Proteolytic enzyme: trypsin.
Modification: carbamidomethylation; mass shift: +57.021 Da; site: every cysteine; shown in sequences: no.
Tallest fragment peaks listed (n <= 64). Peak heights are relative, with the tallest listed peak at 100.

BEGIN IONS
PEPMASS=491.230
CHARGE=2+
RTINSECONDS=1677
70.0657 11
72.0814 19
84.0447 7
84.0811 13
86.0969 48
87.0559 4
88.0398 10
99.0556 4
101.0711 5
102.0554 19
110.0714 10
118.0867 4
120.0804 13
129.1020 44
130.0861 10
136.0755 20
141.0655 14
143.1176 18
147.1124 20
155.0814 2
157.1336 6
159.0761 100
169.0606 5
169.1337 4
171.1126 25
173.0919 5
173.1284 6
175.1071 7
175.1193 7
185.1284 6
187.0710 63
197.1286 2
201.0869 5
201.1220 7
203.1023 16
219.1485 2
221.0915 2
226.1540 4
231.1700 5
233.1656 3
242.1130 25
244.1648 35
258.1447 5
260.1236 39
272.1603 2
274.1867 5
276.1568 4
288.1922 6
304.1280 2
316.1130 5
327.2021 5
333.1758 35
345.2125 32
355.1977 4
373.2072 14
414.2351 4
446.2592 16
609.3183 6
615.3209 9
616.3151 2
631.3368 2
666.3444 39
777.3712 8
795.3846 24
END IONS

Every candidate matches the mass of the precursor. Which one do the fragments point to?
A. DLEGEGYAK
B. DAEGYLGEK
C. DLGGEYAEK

Option B. Matched b and y fragment ions: 1 for A, 9 for B and 2 for C.

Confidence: 99%
Annotated peaks:
y1 +K 147.1124
y2 +E 276.1568
y3 +G 333.1758
y4 +L 446.2592
y5 +Y 609.3183
y6 +G 666.3444
y7 +E 795.3846
b2 +DA 187.0710
b3 +E 316.1130
y1-H2O 129.1020
y1-NH3 130.0861
y2-H2O 258.1447
y7-H2O 777.3712
b2-H2O 169.0606
a1 88.0398
a2 159.0761
internal LG-CO 143.1176
internal LG 171.1126
internal AE-CO 173.0919
internal AE 201.0869
internal GY 221.0915
immonium E-H2O 84.0447
immonium K-NH3 84.0811
immonium L/I 86.0969
immonium E 102.0554
immonium Y 136.0755